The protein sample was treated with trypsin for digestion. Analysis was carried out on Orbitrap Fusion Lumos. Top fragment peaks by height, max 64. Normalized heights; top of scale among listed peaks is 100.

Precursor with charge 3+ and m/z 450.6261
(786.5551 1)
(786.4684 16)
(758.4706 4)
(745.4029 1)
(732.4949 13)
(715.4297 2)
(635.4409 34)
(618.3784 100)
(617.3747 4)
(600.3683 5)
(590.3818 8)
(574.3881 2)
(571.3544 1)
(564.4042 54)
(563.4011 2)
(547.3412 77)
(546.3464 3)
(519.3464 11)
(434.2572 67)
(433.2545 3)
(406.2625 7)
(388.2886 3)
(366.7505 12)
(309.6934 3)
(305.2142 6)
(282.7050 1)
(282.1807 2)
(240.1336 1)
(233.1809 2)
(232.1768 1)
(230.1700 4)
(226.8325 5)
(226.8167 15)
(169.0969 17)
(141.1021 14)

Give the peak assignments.
564.4042 -> y2 | 282.7050 -> y2++ | 635.4409 -> y3 | 732.4949 -> y4 | 366.7505 -> y4++ | 434.2572 -> b1 | 547.3412 -> b2 | 618.3784 -> b3 | 715.4297 -> b4 | 786.4684 -> b5 | 600.3683 -> b3-H2O | 406.2625 -> a1 | 519.3464 -> a2 | 590.3818 -> a3 | 758.4706 -> a5 | 141.1021 -> AP-CO internal | 169.0969 -> AP internal | 240.1336 -> APA internal | 282.1807 -> IAP internal | 305.2142 -> cleaved tag

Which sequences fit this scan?
(+304.21)-EIAPALK(+304.21) [confident]

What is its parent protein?
Large ribosomal subunit protein uL5 (rplE, Q6MJ25), residues 11 to 17.

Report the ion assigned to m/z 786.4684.
At m/z 786.4684: b5, corresponding to the first 5 residues (EIAPA), charge 1+.

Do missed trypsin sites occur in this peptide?
No.

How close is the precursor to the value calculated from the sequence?
The theoretical value, m/z 450.6265, yields a relative error of -0.8 ppm.